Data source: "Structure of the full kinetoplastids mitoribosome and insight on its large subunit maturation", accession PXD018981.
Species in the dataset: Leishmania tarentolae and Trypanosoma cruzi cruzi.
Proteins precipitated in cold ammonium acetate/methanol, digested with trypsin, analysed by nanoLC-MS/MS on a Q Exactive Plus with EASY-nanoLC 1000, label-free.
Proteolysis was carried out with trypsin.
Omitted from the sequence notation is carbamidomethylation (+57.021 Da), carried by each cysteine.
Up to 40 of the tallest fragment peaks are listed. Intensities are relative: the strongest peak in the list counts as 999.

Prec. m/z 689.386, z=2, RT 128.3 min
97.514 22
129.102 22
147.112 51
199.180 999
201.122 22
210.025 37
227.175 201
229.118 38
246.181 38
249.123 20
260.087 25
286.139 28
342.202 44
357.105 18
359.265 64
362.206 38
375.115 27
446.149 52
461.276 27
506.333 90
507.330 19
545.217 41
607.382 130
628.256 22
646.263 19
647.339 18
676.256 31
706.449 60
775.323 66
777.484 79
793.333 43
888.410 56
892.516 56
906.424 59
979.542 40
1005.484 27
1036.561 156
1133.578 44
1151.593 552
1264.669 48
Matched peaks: 147.112 y1+ +K, 246.181 y2+ +V, 359.265 y3+ +L, 506.333 y4+ +F, 607.382 y5+ +T, 706.449 y6+ +V, 777.484 y7+ +A, 892.516 y8+ +D, 979.542 y9+ +S, 1036.561 y10+ +G, 1151.593 y11+ +D, 1264.669 y12+ +I, 227.175 b2+ +LI, 342.202 b3+ +D, 129.102 y1-H2O+, 1133.578 y11-H2O+, 199.180 a2+, 201.122 int(VT), 229.118 int(ID), 249.123 int(TF), 260.087 int(DGS), 286.139 int(IDG), 362.206 int(TFL), 375.115 int(DGSD), 461.276 int(VTFL)
Ranking:
1. LIDGSDAVTFLVK (0.99)
Modifications: none
Monoisotopic mass: 1376.7551 Da
Cleavages seen: 12 of 12